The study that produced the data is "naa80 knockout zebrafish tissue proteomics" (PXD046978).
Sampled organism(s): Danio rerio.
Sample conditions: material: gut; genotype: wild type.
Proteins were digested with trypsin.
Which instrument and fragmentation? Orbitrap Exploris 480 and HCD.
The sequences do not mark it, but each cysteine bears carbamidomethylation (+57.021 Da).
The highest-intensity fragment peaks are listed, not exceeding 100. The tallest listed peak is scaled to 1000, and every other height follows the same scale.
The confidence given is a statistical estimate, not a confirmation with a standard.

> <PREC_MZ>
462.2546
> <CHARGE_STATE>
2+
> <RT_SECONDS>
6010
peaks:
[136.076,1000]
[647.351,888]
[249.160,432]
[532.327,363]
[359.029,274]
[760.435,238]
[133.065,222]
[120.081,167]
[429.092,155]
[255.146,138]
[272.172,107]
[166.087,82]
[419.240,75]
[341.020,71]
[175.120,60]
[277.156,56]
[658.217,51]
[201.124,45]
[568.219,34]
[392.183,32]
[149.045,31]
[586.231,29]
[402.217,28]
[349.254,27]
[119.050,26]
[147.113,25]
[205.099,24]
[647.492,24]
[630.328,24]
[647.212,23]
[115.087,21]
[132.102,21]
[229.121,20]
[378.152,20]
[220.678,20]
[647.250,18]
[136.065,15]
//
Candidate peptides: {"YLDLFPR": 0.99}
Mods: none
Chemical formula: C45H66N10O11
Monoisotopic mass: 922.4913 Da
Cleavages seen: 6 of 6
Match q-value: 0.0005
Organism: Danio rerio
Observed mass: 922.495 Da
Termini: one end was not made by the enzyme
Order taken from the database: none
Identified fragments: 120.081 (Imm-F) | 136.076 (Imm-Y) | 175.120 (y1) | 201.124 (LD-CO internal) | 229.121 (LD internal) | 249.160 (a2) | 255.146 (y2-NH3) | 272.172 (y2) | 277.156 (b2) | 392.183 (b3) | 402.217 (y3-NH3) | 419.240 (y3) | 532.327 (y4) | 630.328 (y5-NH3) | 647.351 (y5) | 760.435 (y6)